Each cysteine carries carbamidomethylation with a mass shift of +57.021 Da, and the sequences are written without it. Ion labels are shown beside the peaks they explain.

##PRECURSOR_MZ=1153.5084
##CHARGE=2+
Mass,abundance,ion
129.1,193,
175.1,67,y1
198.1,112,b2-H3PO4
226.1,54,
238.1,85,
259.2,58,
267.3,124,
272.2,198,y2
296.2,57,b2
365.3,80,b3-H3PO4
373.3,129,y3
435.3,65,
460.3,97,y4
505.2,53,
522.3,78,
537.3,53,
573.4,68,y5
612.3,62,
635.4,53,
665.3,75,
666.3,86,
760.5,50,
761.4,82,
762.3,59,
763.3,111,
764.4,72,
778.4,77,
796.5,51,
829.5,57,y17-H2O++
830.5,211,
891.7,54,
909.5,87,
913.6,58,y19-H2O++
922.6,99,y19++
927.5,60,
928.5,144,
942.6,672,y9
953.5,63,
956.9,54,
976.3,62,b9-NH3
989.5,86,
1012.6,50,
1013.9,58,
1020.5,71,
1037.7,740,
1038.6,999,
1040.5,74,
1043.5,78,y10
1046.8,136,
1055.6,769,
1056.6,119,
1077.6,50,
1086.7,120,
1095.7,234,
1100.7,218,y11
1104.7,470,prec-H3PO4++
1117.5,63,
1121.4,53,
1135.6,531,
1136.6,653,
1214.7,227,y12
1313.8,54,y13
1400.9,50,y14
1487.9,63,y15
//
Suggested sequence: S[+79.9663]KS[+79.9663]PASTSSVNGTPGSQLSTPR
P(correct): 85%
Mods: phosphorylation on S1 and phosphorylation on S3 | Molecular formula: C87H150N28O41P2 | Matched intensity: 29% | From protein: Serine/threonine-protein kinase DCLK1 (DCLK1, O15075) | Location: 305-326

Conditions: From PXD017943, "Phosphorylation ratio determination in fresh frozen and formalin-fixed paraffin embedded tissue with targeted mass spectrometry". Species of origin: Homo sapiens. Recorded for this sample: material: formalin-fixed paraffin-embedded brain tissue; clinical group: glioblastoma multiforme. The mass spectrometer used for acquisition was Orbitrap Fusion Lumos. Fragment tolerance: 0.5 m/z.